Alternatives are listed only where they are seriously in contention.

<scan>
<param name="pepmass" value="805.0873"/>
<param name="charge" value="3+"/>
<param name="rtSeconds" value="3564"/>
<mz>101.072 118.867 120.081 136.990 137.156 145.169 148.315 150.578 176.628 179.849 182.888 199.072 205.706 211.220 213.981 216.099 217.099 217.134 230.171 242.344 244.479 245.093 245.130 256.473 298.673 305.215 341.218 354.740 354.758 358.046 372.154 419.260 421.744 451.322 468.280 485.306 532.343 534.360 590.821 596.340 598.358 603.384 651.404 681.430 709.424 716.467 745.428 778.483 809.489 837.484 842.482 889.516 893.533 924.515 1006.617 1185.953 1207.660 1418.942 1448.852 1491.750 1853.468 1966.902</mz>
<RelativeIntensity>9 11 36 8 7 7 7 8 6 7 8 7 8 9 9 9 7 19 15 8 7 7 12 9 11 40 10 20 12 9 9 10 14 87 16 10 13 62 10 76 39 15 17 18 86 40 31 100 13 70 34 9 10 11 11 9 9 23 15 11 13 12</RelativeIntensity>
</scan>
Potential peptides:
- [TMTpro]-YQLQSQENFEPFM[Oxidation]K[TMTpro] - 99%
Chemical formula: C97[13C]14H167N21[15N]4O32S
Error: +5.0 ppm
Matched intensity: 64%
Backbone bonds with an ion: 9 of 13
From protein: Fatty acid-binding protein, liver (Fabp1, P12710)
Protein positions: 7-20
Taxon: Mus musculus
Neutral mass: 2412.240 Da
Stretches of unproven order: Q6-E10
Assigned peaks: 101.072: imm(Q); 120.081: imm(F); 216.099: QS internal; 217.134: PF-CO internal; 245.130: PF internal; 305.215: whole tag; 372.154: QEN internal; 421.744: y4^2; 451.322: y1; 468.280: b1; 534.360: y2-CH4SO; 596.340: b2; 598.358: y2; 681.430: a3; 709.424: b3; 745.428: y3; 778.483: y4-CH4SO; 809.489: a4; 837.484: b4; 842.482: y4; 924.515: b5

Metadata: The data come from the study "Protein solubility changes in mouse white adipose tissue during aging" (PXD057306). The sample derives from Mus musculus. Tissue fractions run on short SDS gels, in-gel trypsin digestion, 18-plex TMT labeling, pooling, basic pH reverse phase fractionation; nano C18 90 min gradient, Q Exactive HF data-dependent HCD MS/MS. Recorded for this sample: run type: fraction series; material: white adipose tissue; fraction: basic pH reverse phase fraction 34. Digested with trypsin. Acquisition details: instrument Q Exactive HF, fragmentation HCD.